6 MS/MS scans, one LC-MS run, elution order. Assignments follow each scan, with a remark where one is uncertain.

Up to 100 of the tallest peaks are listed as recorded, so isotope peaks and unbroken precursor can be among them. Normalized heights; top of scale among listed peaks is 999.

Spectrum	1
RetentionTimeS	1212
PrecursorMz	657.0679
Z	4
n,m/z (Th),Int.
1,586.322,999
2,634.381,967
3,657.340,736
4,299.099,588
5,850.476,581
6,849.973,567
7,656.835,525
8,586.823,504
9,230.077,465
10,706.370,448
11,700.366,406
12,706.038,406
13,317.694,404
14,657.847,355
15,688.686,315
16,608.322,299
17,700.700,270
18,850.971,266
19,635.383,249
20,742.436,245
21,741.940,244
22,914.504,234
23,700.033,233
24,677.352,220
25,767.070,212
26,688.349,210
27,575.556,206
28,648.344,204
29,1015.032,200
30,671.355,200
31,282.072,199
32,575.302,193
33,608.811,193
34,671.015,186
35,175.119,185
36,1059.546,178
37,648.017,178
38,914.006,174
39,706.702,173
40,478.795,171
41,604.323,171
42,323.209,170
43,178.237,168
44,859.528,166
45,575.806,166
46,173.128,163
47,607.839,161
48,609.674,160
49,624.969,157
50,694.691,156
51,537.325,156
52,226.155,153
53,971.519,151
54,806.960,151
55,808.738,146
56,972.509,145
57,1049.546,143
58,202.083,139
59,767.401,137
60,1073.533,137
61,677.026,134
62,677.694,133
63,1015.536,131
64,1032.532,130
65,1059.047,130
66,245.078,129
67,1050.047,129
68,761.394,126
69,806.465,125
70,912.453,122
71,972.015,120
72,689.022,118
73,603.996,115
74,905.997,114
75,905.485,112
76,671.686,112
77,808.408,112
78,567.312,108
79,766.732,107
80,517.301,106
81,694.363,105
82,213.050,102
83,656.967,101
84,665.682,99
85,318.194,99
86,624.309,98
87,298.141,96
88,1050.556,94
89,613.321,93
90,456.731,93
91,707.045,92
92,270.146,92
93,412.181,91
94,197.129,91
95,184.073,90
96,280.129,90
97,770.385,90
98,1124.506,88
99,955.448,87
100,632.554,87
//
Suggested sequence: NDSLSS[+79.9663]DQSESVRPSPPKPHRPK
Chance of being right: 55%
Other possibilities: NDSLS[+79.9663]SDQSESVRPSPPKPHRPK, probability 40%
Peak identities under the best match:
* 537.325 = y4
* 634.381 = y5
* 317.694 = y5++
* 859.528 = y7
* 478.795 = y8++
* 741.940 = y13++
* 806.465 = y14++
* 849.973 = y15++
* 914.006 = y16++
* 609.674 = y16+++
* 971.519 = y17++
* 648.017 = y17+++
* 770.385 = y20+++
* 230.077 = b2
* 226.155 = y2-H2O
* 905.485 = y16-NH3++
* 1049.546 = y19-H3PO4++
* 213.050 = b2-NH3
* 299.099 = b3-H2O
* 412.181 = b4-H2O
* 202.083 = a2
* 323.209 = int(PPK)
* 318.194 = y5++ isotope
* 635.383 = y5 isotope
* 742.436 = y13++ isotope
* 806.960 = y14++ isotope
* 850.476 = y15++ isotope
* 850.971 = y15++ 2nd isotope
* 914.504 = y16++ isotope
* 972.015 = y17++ isotope
* 972.509 = y17++ 2nd isotope
* 1050.047 = y19-H3PO4++ isotope
* 1050.556 = y19-H3PO4++ 2nd isotope

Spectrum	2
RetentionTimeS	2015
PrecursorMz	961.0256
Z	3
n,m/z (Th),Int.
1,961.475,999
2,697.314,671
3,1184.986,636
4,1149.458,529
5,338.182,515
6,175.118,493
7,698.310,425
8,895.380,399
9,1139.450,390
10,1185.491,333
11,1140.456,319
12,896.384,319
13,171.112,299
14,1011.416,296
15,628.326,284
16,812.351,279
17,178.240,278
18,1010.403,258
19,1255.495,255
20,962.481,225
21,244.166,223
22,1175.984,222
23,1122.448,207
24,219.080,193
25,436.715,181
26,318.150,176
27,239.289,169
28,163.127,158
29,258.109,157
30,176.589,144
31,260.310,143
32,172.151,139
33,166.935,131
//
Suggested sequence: GLM[+15.9949]AGGRPEGQYS[+79.9663]EDEDT[+79.9663]DTEEYR
Chance of being right: 70%
Other possibilities: GLM[+15.9949]AGGRPEGQY[+79.9663]SEDEDT[+79.9663]DTEEYR, probability 20%
Peak identities under the best match:
* 175.118 = y1
* 338.182 = y2
* 697.314 = y5
* 171.112 = b2
* 318.150 = b3
* 895.380 = y7-H3PO4
* 1010.403 = y8-H3PO4
* 1139.450 = y9-H3PO4
* 219.080 = int(M[+15.9949]A)
* 896.384 = y7-H3PO4 isotope
* 1140.456 = y9-H3PO4 isotope

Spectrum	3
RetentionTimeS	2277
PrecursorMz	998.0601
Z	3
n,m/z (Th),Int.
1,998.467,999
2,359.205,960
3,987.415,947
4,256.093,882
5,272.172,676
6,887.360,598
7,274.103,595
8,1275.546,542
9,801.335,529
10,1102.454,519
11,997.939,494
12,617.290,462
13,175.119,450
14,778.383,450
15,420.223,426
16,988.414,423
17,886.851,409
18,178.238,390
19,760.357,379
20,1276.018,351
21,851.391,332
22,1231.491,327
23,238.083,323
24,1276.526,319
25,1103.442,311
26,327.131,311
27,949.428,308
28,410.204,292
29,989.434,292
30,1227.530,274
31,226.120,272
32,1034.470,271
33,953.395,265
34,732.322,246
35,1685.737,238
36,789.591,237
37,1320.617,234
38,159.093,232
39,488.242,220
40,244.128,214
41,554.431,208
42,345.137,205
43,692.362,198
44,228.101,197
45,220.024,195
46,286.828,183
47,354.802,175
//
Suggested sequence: DGTAPPPQSPSSPGSGQDEDWS[+79.9663]DEESPR
Chance of being right: 90%
Peak identities:
* 175.119 = y1
* 272.172 = y2
* 359.205 = y3
* 488.242 = y4
* 617.290 = y5
* 732.322 = y6
* 1276.018 = y23++
* 274.103 = b3
* 345.137 = b4
* 851.391 = b9
* 801.335 = y7-H3PO4
* 987.415 = y8-H3PO4
* 1102.454 = y9-H3PO4
* 1231.491 = y10-H3PO4
* 886.851 = y16-H3PO4++
* 1275.546 = y24-H3PO4++
* 256.093 = b3-H2O
* 327.131 = b4-H2O
* 226.120 = int(PQ)
* 410.204 = int(PPQS)
* 420.223 = int(PPPQ)
* 159.093 = imm(W)
* 887.360 = y16-H3PO4++ isotope
* 988.414 = y8-H3PO4 isotope
* 1276.526 = y23++ isotope

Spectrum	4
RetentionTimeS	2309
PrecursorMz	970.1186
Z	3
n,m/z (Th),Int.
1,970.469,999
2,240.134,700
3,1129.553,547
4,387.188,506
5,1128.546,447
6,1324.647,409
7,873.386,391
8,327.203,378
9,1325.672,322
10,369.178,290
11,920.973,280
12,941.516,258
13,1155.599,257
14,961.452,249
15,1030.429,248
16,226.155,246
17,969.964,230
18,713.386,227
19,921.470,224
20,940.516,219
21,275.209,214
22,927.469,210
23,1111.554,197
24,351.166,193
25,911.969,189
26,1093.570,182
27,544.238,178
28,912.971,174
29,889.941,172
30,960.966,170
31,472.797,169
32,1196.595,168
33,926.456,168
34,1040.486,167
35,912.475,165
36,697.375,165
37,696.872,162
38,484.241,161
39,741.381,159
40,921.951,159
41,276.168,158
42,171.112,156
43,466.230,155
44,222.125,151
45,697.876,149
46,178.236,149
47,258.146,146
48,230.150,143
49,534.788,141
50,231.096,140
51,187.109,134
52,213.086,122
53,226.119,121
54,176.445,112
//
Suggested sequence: EKEPTKPLES[+79.9663]PTS[+79.9663]PVSNETTSSFKK
Chance of being right: 45%
Other possibilities: EKEPTKPLESPT[+79.9663]S[+79.9663]PVSNETTSSFKK, probability 15%; EKEPTKPLES[+79.9663]PT[+79.9663]SPVSNETTSSFKK, probability 15%; something else, probability 25%
Peak identities under the best match:
* 275.209 = y2
* 927.469 = y8
* 1128.546 = y10
* 258.146 = b2
* 387.188 = b3
* 484.241 = b4
* 713.386 = b6
* 240.134 = b2-H2O
* 369.178 = b3-H2O
* 466.230 = b4-H2O
* 230.150 = a2
* 327.203 = int(PTK)
* 1129.553 = y10 isotope

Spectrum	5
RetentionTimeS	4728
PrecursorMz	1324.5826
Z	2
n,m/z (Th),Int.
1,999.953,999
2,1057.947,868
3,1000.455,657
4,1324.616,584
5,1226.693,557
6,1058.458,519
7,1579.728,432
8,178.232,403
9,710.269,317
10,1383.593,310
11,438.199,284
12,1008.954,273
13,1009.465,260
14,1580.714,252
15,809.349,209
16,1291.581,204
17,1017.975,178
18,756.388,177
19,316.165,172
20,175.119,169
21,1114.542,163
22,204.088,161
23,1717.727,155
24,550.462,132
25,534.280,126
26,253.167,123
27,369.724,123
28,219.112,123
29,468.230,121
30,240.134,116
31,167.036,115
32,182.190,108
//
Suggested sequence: AFFPAPPSSS[+79.9663]PVSGESTIVSGAC[+57.0215]C[+57.0215]R
Chance of being right: 60%
Other possibilities: AFFPAPPS[+79.9663]SSPVSGESTIVSGAC[+57.0215]C[+57.0215]R, probability 15%; AFFPAPPSS[+79.9663]SPVSGESTIVSGAC[+57.0215]C[+57.0215]R, probability 10%
Peak identities under the best match:
* 175.119 = y1
* 710.269 = y6
* 809.349 = y7
* 1383.593 = y13
* 1579.728 = y15
* 1057.947 = y20++
* 219.112 = b2
* 534.280 = b5
* 1008.954 = y20-H3PO4++
* 316.165 = int(FPA)
* 1058.458 = y20++ isotope

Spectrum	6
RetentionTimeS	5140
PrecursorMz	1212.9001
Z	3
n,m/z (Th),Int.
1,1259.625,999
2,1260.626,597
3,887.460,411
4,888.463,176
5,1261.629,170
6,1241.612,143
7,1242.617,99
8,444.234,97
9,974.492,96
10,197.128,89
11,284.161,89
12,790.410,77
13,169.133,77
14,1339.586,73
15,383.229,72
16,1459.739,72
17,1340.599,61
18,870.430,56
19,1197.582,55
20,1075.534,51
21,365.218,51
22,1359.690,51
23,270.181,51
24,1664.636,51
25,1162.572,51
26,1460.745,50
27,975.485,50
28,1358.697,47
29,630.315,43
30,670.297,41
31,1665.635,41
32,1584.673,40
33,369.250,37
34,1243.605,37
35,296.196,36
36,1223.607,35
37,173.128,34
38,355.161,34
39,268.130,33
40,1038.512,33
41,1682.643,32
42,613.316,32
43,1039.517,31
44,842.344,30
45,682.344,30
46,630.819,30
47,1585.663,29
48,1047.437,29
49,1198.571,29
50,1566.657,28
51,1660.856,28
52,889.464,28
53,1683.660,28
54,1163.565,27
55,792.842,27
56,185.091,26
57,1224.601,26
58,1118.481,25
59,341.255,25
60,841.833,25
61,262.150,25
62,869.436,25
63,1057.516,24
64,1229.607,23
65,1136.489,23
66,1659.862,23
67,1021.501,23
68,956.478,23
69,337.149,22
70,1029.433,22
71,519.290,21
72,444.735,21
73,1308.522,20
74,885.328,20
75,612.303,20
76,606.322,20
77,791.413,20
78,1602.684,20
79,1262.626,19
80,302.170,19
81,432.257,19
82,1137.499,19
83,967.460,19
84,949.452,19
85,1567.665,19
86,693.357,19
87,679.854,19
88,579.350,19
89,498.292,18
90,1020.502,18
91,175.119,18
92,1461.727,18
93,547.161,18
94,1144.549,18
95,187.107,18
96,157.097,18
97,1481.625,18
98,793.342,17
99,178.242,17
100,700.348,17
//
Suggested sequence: VGLVEDSPS[+79.9663]TAGDGDDSPVVSLTVPSTSPPSSSGLSR
Chance of being right: 40%
Other possibilities: VGLVEDS[+79.9663]PSTAGDGDDSPVVSLTVPSTSPPSSSGLSR, probability 40%; VGLVEDSPSTAGDGDDS[+79.9663]PVVSLTVPSTSPPSSSGLSR, probability 10%; VGLVEDSPST[+79.9663]AGDGDDSPVVSLTVPSTSPPSSSGLSR, probability 5%
Peak identities under the best match:
* 175.119 = y1
* 262.150 = y2
* 432.257 = y4
* 519.290 = y5
* 606.322 = y6
* 693.357 = y7
* 790.410 = y8
* 887.460 = y9
* 444.234 = y9++
* 974.492 = y10
* 1075.534 = y11
* 1162.572 = y12
* 1259.625 = y13
* 630.315 = y13++
* 1358.697 = y14
* 679.854 = y14++
* 1459.739 = y15
* 1659.862 = y17
* 157.097 = b2
* 270.181 = b3
* 369.250 = b4
* 498.292 = b5
* 613.316 = b6
* 700.348 = b7
* 1136.489 = b11
* 1682.643 = b17
* 870.430 = y9-NH3
* 956.478 = y10-H2O
* 1144.549 = y12-H2O
* 1241.612 = y13-H2O
* 682.344 = b7-H2O
* 1047.437 = b10-H2O
* 1038.512 = b11-H3PO4
* 1118.481 = b11-H2O
* 1584.673 = b17-H3PO4
* 1664.636 = b17-H2O
* 341.255 = a4
* 169.133 = int(PV-CO)
* 185.091 = int(SP)
* 187.107 = int(VS)
* 197.128 = int(PV)
* 284.161 = int(SPV)
* 296.196 = int(PVV)
* 302.170 = int(SLT)
* 383.229 = int(SPVV)
* 444.735 = y9++ isotope
* 630.819 = y13++ isotope
* 791.413 = y8 isotope
* 888.463 = y9 isotope
* 889.464 = y9 2nd isotope
* 1039.517 = b11-H3PO4 isotope
* 1137.499 = b11 isotope
* 1242.617 = y13-H2O isotope
* 1260.626 = y13 isotope
* 1261.629 = y13 2nd isotope
* 1262.626 = y13 3rd isotope
* 1359.690 = y14 isotope
* 1460.745 = y15 isotope
* 1585.663 = b17-H3PO4 isotope
* 1660.856 = y17 isotope
* 1665.635 = b17-H2O isotope
* 1683.660 = b17 isotope

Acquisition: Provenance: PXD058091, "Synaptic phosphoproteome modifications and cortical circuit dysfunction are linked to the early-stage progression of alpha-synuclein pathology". The sample comes from Mus musculus. Conditions of this sample: strain: C57; material: sensorimotor cortex homogenate; treatment: monomeric alpha-synuclein (control); time: 3 months post-injection; extract: phosphopeptide enrichment (PolyMAC). Proteins were subjected to digestion with trypsin. The peptide ions were fragmented by HCD; the mass spectrometer was Orbitrap Fusion Lumos.